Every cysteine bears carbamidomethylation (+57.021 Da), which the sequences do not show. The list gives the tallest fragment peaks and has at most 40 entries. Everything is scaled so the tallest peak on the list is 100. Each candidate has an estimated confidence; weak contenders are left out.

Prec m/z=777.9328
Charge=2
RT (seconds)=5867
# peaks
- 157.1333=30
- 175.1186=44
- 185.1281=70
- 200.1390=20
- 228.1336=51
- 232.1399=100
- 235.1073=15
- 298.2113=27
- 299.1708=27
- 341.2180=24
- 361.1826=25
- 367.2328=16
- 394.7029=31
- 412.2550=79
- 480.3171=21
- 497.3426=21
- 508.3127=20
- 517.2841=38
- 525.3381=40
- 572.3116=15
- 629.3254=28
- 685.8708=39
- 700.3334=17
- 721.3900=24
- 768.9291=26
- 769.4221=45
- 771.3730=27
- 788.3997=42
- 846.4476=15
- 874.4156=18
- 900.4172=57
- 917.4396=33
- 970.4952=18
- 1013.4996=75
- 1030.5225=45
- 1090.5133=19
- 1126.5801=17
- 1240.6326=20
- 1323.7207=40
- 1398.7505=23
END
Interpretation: LALNIIEAAEREGR [0.99]
Chemical formula: C66H115N21O22
Calculated monoisotopic mass: 1553.8526 Da
Error: -1.0 ppm
Explained intensity: 89%
Backbone bonds with an ion: 11 of 13
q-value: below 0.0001
From protein: Cysteine synthase B (cysK, Q5LR83)
Protein positions: 54-67
Stretches of unproven order: A8-E10
Annotated peaks: {"a_2": 157.1333, "y_1": 175.1186, "b_2": 185.1281, "int LN-CO": 200.1390, "int LN": 228.1336, "y_2": 232.1399, "b_3": 298.2113, "int ALN": 299.1708, "int LNI": 341.2180, "y_3": 361.1826, "y_7^2": 394.7029, "b_4": 412.2550, "a_5": 497.3426, "b_5-NH3": 508.3127, "y_4": 517.2841, "b_5": 525.3381, "y_10^2": 572.3116, "y_11^2": 629.3254, "y_12^2": 685.8708, "y_6-NH3": 700.3334, "y_13^2": 721.3900, "precursor-H2O^2": 768.9291, "precursor-NH3^2": 769.4221, "y_7-NH3": 771.3730, "y_7": 788.3997, "y_8-NH3": 900.4172, "y_8": 917.4396, "y_9-NH3": 1013.4996, "y_9": 1030.5225, "y_10-NH3": 1126.5801, "y_11-NH3": 1240.6326, "b_12": 1323.7207}

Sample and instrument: Species in the dataset: Alteromonas macleodii and Ruegeria pomeroyi DSS-3. Two copiotrophic marine bacteria, Ruegeria pomeroyi DSS-3 and Alteromonas macleodii MIT1002, were grown in batch culture on glucose, acetate, or both at equal carbon equivalents. Growth, uptake, respiration and gene and protein expression were followed through the growth cycle to understand determinants of bacterial growth and carbon use efficiency. Proteomes of biological triplicates were measured by label-free LC-MS/MS. Experimental condition: strain: DSS-3; material: cells; medium: acetate. Proteins were proteolysed with trypsin. For these measurements the instrument was Orbitrap Fusion.